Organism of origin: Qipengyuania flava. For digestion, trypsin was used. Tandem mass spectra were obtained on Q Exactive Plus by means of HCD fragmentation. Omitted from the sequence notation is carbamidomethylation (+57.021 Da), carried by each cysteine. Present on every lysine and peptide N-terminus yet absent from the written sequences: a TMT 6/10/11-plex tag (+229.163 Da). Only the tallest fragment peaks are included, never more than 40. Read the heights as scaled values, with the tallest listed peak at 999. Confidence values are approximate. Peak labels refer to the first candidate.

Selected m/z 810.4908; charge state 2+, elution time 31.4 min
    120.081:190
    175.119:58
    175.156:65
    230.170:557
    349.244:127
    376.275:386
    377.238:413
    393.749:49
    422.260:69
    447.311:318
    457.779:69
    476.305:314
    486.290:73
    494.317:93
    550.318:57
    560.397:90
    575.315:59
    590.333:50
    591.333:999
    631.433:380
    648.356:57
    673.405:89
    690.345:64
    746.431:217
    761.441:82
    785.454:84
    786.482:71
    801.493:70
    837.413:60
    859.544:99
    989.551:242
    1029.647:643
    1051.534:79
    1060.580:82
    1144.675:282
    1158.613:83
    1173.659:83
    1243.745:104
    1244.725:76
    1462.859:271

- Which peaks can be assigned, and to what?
  y1 376.275 | y2 447.311 | y3 560.397 | y4 631.433 | y6 859.544 | y8 1029.647 | y9 1144.675 | y10 1243.745 | b1 377.238 | b2 476.305 | b3 591.333 | b4 648.356 | b5 761.441 | b7 989.551 | b8 1060.580 | b9 1173.659 | a1 349.244 | prec-H2O 2+ 801.493 | immonium F 120.081 | cleaved tag 230.170

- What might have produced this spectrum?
  FVN(deam)GILDAIAK (99%)

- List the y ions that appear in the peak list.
  y1, y2, y3, y4, y6, y8, y9 and y10.

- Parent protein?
  Transcription antitermination protein NusB (nusB, A0A222EX52), residues 136 to 146.

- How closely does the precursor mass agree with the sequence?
  That is an error of -1.8 ppm, since the calculated m/z is 810.4923.